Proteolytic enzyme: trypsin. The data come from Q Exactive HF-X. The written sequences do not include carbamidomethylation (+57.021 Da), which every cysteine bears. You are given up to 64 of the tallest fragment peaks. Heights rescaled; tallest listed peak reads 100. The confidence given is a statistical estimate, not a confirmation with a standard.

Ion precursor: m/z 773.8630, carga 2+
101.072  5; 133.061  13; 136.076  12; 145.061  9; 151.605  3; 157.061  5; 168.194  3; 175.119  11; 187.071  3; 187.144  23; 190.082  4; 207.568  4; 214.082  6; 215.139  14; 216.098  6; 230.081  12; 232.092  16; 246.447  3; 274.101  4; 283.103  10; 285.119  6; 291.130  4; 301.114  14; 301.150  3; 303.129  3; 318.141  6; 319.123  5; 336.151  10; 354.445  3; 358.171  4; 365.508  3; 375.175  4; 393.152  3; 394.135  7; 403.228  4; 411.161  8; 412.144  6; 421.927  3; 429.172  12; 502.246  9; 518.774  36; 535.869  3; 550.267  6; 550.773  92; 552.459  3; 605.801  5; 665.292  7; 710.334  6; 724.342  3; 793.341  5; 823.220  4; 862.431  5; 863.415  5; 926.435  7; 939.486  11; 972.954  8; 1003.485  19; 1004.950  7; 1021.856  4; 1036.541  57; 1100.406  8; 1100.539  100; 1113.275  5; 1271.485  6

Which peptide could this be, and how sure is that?
SGSSQPPLQDM(ox)IDR, very high, 99%

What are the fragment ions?
175.119 is y_1, 403.228 is y_3, 550.267 is y_4, 665.292 is y_5, 793.341 is y_6, 1003.485 is y_8, 502.246 is y_8++, 1100.539 is y_9, 550.773 is y_9++, 145.061 is b_2, 232.092 is b_3, 319.123 is b_4, 939.486 is y_8-CH4SO, 1036.541 is y_9-CH4SO, 518.774 is y_9-CH4SO++, 605.801 is y_10-H2O++, 214.082 is b_3-H2O, 301.114 is b_4-H2O, 429.172 is b_5-H2O, 291.130 is a_4, 216.098 is internal SQ, 285.119 is internal SSQ-H2O, 303.129 is internal SSQ, 101.072 is imm. Q

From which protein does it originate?
Probable fatty oxidation protein FadB (fadB, O53872, Mycobacterium tuberculosis), residues 625 to 638.

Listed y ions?
y1, y3, y4, y5, y6, y8 and y9.

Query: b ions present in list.
b2, b3 and b4.

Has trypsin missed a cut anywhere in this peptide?
Missed sites: 0.